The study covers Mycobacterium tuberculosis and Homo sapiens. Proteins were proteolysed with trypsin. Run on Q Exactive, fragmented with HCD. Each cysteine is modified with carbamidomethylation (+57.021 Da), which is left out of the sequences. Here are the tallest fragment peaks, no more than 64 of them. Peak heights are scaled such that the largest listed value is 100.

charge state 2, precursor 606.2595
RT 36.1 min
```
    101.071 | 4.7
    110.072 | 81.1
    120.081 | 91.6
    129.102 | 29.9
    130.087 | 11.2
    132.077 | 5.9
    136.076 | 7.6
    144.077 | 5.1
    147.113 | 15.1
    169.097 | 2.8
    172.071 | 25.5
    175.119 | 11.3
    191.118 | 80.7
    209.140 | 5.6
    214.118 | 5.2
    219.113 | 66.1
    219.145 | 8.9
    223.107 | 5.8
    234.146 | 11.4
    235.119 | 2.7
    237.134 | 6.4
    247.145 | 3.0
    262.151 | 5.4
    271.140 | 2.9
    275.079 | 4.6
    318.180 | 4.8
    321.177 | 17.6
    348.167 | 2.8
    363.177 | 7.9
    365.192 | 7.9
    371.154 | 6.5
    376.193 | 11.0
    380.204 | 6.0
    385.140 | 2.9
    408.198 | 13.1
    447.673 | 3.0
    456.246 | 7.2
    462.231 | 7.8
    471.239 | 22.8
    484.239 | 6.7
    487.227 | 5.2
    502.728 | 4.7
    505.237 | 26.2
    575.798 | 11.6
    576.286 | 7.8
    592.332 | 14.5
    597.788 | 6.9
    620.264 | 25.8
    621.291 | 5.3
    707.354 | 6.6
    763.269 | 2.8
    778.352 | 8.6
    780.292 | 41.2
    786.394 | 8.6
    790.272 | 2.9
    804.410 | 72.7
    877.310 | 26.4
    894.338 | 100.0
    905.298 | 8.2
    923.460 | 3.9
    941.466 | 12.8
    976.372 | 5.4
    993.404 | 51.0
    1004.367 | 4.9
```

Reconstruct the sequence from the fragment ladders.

Precursor m/z 606.2595 at 2+ works out to 1210.504 Da neutral mass.

In the y series, reading runs from the C-terminus and begins at water plus a proton (19.018):
y1 175.119: +156.101 = R
y2 262.151: +87.032 = S
y3 376.193: +114.042 = N
y4 505.237: +129.044 = E
y5 620.264: +115.027 = D
y6 780.292: +160.028 = C(+57.02)
y7 894.338: +114.046 = N
y8 993.404: +99.066 = V
Gap from the last y ion to MH+: 218.11 = possibly A + F

Series: b; read from: N-terminus; start: a proton (1.007):
b2 219.113: +218.106 = possibly A + F
b3 318.180: +99.067 = V

What the steps support is (218.106 Da)VNCDENSR; they leave the rest open.

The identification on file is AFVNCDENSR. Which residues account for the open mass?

The gap of 218.106 is AF, calculated 218.106.
The peptide's calculated mass is 1210.504 Da.

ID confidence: 99%
Labelled peaks: 894.338 y7 | 120.081 imm F | 191.118 a2 | 219.113 b2 | 993.404 y8 | 780.292 y6 | 877.310 y7-NH3 | 505.237 y4 | 620.264 y5 | 175.119 y1 | 376.193 y3 | 262.151 y2 | 976.372 y8-NH3 | 487.227 y4-H2O | 214.118 internal-VN | 318.180 b3 | 275.079 internal-NC | 247.145 internal-FV | 447.673 y7++ | 763.269 y6-NH3